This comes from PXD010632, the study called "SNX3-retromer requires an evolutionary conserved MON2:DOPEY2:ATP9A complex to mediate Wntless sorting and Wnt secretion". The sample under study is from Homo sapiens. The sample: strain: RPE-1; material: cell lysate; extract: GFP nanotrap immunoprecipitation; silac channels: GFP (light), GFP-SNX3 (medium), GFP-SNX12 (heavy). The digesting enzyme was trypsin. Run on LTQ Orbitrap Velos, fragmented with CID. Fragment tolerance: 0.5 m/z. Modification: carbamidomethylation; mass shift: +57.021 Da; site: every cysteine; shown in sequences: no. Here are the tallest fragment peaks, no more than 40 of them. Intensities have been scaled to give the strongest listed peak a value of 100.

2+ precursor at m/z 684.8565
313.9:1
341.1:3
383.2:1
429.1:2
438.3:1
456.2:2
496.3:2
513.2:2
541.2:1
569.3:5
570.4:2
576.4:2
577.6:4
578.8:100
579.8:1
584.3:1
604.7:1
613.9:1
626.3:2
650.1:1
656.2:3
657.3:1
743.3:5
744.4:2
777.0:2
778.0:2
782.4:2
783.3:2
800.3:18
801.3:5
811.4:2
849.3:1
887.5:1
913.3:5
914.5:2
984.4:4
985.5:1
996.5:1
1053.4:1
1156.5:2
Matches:
1. AALEALGSCLNNK(+8) (prob. 0.99)
Mods: a heavy SILAC label on K13 | Chemical formula: C50[13C]6H97N15[15N]2O20S | Error: +1.9 ppm | Intensity explained: 30% | Protein match: Serine hydroxymethyltransferase, mitochondrial (SHMT2, P34897) | Location: 83-95 | Precursor neutral mass: 1367.698 Da | Order not fixed by the main ion series: A1-E4, C9-K13
Peak identities:
313.9:1 <none>
341.1:3 <none>
383.2:1 <none>
429.1:2 <none>
438.3:1 <none>
456.2:2 <b5>
496.3:2 <none>
513.2:2 <none>
541.2:1 <none>
569.3:5 <b6>
570.4:2 <b6 isotope>
576.4:2 <none>
577.6:4 <none>
578.8:100 <none>
579.8:1 <none>
584.3:1 <none>
604.7:1 <none>
613.9:1 <none>
626.3:2 <none>
650.1:1 <none>
656.2:3 <y5>
657.3:1 <y5 isotope>
743.3:5 <y6>
744.4:2 <y6 isotope>
777.0:2 <none>
778.0:2 <none>
782.4:2 <y7-H2O>
783.3:2 <y7-NH3>
800.3:18 <y7>
801.3:5 <y7 isotope>
811.4:2 <none>
849.3:1 <none>
887.5:1 <none>
913.3:5 <y8>
914.5:2 <y8 isotope>
984.4:4 <y9>
985.5:1 <y9 isotope>
996.5:1 <none>
1053.4:1 <none>
1156.5:2 <none>